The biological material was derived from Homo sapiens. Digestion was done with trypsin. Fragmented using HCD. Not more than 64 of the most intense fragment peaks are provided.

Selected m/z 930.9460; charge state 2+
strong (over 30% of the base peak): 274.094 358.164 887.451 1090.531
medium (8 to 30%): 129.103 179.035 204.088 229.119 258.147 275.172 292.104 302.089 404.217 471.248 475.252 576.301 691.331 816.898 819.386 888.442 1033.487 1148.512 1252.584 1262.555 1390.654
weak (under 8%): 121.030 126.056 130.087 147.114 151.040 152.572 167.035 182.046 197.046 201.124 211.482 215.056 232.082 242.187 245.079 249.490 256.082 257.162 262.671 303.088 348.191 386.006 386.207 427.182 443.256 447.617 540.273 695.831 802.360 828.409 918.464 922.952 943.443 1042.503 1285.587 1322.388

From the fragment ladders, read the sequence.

The precursor at m/z 930.9460, charge 2+, has a neutral mass of 1859.877 Da.

With water plus a proton (19.018) as the starting point, the y ladder from the C-terminus reads:
y1 147.114: +128.096 = K
y2 275.172: +128.058 = Q
y3 404.217: +129.045 = E
y4 475.252: +71.035 = A
y5 576.301: +101.049 = T
y6 691.331: +115.030 = D
y7 819.386: +128.055 = Q
y8 918.464: +99.078 = V
y9 1033.487: +115.023 = possibly D
y10 1148.512: +115.025 = D
y11 1262.555: +114.043 = N
y12 1390.654: +128.099 = K
Gap between the last y ion and the whole peptide (MH+): 470.23 = a gap, not read here

From a start of one proton (1.007), the b ions read from the N-terminal end:
b2 229.119: +228.112 = a gap that may be D + L/I, or E + V, or M + P (this step gives no order)
b3 358.164: +129.045 = E
b4 471.248: +113.084 = L/I
b? 828.409: +357.161 = a gap, not read here
b? 943.443: +115.034 = possibly D
b? 1042.503: +99.060 = V
b? 1285.587: +243.084 = a gap that may be D + Q, or E + N, or G + W (this step gives no order)

Combined: (228.112 Da)ELKND(115.034 Da)VQDTAEQK. These steps give only the mass of each gap. Any L could be I.

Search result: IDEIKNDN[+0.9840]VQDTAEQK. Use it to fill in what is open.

228.112 = ID (calculated 228.111)
115.034 = N[+0.9840] (calculated 115.027)
The whole peptide comes to 1859.875 Da, against 1859.877 measured.

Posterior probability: 0.99
Ions assigned: y1 (147.114); y2 (275.172); y3 (404.217); y4 (475.252); y5 (576.301); y6 (691.331); y7 (819.386); y8 (918.464); y9 (1033.487); y10 (1148.512); y11 (1262.555); y12 (1390.654); y12²⁺ (695.831); y14²⁺ (816.898); b2 (229.119); b3 (358.164); b4 (471.248); b7 (828.409); b8 (943.443); b9 (1042.503); b11 (1285.587); y1-H2O (129.103); y1-NH3 (130.087); y2-H2O (257.162); y2-NH3 (258.147); y3-H2O (386.207); y7-NH3 (802.360); a2 (201.124); a4 (443.256); IK internal (242.187); DE internal (245.079)